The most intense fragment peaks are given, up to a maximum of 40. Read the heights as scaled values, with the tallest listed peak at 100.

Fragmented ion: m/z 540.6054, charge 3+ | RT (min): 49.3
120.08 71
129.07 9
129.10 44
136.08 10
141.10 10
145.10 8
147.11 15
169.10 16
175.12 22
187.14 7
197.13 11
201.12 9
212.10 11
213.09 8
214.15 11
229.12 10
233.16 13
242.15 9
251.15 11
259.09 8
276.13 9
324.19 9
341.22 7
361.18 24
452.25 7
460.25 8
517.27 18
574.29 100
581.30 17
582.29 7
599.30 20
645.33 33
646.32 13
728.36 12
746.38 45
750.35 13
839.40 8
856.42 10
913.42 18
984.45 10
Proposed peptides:
- QLVEEFQTAGGVGER | 99%
Mods: none; Molecular formula: C69H110N20O25; Calculated mass: 1618.7951 Da; Precursor mass error: -0.4 ppm; Matched intensity: 67%; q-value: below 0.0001; Order not shown by the fragments: Q1-L2, Q7-T8, G13-E14
Fragment matches:
120.08 → F immonium
129.07 → int(AG)
175.12 → y1
201.12 → int(VE-CO)
214.15 → a2
229.12 → int(VE)
242.15 → b2
259.09 → int(EE)
276.13 → int(FQ)
324.19 → b3-NH3
341.22 → b3
361.18 → y3
452.25 → b4-H2O
460.25 → y4
517.27 → y5
574.29 → y6
581.30 → b5-H2O
599.30 → b5
645.33 → y7
728.36 → b6-H2O
746.38 → b6
856.42 → b7-H2O

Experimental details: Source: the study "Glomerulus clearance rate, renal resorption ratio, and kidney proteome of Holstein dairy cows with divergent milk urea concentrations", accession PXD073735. Sample from Bos taurus. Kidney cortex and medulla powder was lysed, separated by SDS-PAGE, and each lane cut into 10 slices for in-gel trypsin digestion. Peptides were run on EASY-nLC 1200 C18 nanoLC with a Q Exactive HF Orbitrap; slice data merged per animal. Experimental condition: strain: German Holstein; material: kidney cortex and medulla; medium: total mixed ration, 15% crude protein. The proteins had been digested by trypsin. Data acquired on Q Exactive HF.